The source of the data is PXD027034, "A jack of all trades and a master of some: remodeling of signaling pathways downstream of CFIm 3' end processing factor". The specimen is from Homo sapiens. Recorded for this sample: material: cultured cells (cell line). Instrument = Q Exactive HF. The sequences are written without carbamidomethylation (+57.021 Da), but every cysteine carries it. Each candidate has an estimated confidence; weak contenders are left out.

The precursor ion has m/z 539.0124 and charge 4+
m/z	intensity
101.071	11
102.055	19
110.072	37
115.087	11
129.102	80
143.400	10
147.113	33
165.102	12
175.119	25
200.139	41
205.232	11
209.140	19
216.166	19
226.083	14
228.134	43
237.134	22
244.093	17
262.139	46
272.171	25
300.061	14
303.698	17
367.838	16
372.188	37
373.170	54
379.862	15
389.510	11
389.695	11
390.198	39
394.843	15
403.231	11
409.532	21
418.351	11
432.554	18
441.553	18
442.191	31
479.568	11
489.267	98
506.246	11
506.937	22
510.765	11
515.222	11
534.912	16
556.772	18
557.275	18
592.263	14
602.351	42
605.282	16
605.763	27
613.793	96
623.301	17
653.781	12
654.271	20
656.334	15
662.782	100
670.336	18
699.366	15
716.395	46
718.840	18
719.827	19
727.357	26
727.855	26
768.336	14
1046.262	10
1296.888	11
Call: not identified
Neutral mass: 2152.020 Da